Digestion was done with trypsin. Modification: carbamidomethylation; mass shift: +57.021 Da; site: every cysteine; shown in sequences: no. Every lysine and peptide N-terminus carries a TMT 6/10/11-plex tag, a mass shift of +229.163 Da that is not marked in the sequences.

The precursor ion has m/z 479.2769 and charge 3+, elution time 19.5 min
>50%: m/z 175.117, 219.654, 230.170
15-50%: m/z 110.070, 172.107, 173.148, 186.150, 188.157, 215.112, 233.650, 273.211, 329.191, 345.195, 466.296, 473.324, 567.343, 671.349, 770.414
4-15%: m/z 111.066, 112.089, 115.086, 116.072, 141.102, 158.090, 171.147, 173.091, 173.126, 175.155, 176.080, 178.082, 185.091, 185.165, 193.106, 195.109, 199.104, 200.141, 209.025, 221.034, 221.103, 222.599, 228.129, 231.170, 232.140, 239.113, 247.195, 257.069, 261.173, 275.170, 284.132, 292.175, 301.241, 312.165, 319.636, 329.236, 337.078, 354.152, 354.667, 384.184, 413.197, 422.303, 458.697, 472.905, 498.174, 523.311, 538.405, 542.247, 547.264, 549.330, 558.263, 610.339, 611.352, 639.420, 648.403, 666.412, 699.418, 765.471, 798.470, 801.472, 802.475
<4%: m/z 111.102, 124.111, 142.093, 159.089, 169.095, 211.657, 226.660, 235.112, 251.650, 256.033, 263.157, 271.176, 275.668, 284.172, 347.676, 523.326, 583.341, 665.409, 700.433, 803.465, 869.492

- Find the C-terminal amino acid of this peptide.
  R = arginine.

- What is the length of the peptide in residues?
  A total of 11 residues.

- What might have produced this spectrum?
  VHTVVINDPGR
Confidence: high, 99%

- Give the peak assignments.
  y1 = 175.117 | y2 = 232.140 | y3 = 329.191 | y5 = 558.263 | y6 = 671.349 | y7 = 770.414 | y8 = 869.492 | b1 = 329.236 | b2 = 466.296 | b2++ = 233.650 | b3 = 567.343 | b3++ = 284.172 | b4 = 666.412 | b5 = 765.471 | y1-NH3 = 158.090 | y2-NH3 = 215.112 | y3-NH3 = 312.165 | b3-H2O = 549.330 | b3-H2O++ = 275.170 | b4-H2O = 648.403 | a1 = 301.241 | imm H = 110.070 | intact tag = 230.170

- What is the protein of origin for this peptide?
  PsbB (psbB, A0A0S2ID90, Haematococcus lacustris), residues 8 to 18.